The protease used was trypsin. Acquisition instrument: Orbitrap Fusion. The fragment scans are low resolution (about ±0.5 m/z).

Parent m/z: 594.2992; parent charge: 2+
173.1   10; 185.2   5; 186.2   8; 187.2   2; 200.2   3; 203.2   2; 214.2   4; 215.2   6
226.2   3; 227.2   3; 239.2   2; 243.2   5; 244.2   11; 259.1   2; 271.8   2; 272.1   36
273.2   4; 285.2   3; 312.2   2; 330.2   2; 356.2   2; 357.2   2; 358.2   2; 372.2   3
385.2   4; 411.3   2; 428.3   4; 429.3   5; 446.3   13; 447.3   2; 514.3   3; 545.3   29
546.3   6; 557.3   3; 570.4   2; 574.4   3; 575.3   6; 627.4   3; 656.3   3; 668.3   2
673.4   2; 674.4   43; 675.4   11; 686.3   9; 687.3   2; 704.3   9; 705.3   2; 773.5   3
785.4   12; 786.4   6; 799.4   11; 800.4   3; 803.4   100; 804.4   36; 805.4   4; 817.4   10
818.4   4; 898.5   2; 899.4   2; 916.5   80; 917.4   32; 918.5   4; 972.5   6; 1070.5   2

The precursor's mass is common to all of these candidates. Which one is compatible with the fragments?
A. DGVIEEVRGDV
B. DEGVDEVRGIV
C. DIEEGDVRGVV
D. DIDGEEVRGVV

A, that is, DGVIEEVRGDV.

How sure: high
Peaks accounted for:
mz,ion
173.1,b2
215.2,y2-H2O
244.2,a3
272.1,b3
385.2,b4
428.3,y4-H2O
429.3,y4-NH3
446.3,y4
447.3,y4 M+1
514.3,b5
545.3,y5
546.3,y5 M+1
656.3,y6-H2O
674.4,y6
675.4,y6 M+1
785.4,y7-H2O
803.4,y7
804.4,y7 M+1
916.5,y8
917.4,y8 M+1
1070.5,b10